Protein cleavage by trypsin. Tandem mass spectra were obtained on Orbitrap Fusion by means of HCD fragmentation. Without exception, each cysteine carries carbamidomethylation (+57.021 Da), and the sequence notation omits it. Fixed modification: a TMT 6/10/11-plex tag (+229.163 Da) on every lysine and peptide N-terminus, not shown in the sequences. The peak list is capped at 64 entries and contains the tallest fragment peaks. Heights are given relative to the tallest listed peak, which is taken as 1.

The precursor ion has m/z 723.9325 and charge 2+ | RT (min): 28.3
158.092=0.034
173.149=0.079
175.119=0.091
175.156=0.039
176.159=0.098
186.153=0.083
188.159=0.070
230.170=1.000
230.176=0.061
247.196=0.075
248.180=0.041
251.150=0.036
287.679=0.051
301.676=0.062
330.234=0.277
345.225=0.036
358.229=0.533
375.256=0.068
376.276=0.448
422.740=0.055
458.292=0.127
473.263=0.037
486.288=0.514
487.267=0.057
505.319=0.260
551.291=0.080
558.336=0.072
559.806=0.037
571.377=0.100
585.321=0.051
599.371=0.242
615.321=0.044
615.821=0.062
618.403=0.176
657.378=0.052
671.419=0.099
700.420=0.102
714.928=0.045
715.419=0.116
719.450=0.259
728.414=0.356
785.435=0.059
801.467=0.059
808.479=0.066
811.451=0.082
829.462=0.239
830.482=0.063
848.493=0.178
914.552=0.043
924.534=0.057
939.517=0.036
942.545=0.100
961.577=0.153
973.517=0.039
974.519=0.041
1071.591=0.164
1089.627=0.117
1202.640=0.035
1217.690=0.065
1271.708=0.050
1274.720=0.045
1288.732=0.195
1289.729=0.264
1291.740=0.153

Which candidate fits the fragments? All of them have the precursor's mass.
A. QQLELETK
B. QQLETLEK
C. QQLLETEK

Final answer: B, QQLETLEK.

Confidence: 0.99
Identified fragments: 230.170 = tag ion | 330.234 = a(1) | 358.229 = b(1) | 376.276 = y(1) | 458.292 = a(2) | 486.288 = b(2) | 505.319 = y(2) | 571.377 = a(3) | 599.371 = b(3) | 618.403 = y(3) | 700.420 = a(4) | 714.928 = p-18(2+) | 715.419 = p-17(2+) | 719.450 = y(4) | 728.414 = b(4) | 801.467 = a(5) | 811.451 = b(5)-18 | 829.462 = b(5) | 830.482 = y(5)-18 | 848.493 = y(5) | 914.552 = a(6) | 924.534 = b(6)-18 | 942.545 = b(6) | 961.577 = y(6) | 1071.591 = b(7) | 1089.627 = y(7)